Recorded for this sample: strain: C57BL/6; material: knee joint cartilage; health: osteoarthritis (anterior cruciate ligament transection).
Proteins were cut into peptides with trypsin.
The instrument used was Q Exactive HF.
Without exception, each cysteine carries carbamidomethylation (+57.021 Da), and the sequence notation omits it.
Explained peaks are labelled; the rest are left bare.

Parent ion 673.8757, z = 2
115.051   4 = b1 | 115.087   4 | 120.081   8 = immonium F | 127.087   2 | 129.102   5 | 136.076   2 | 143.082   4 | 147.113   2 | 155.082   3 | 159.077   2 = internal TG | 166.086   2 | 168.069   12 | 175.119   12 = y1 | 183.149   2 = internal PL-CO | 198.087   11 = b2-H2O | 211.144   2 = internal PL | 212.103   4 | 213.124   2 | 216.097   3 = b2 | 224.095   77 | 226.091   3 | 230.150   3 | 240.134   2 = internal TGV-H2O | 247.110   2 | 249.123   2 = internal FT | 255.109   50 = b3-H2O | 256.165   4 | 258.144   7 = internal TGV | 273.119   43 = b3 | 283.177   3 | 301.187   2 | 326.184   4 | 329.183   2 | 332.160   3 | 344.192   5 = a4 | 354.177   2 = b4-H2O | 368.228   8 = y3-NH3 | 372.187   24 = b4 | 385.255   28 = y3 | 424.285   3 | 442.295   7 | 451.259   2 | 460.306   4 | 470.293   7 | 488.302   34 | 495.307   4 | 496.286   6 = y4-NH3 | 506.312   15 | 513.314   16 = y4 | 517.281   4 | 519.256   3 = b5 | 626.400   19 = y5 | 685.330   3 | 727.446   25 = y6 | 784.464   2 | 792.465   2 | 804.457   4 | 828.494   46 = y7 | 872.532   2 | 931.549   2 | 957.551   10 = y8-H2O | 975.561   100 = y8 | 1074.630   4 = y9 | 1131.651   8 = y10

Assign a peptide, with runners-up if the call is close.
  [+43.0058]-ATGVFTTLQPLR (prob. 0.90)

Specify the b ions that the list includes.
b1, b2, b3, b4 and b5.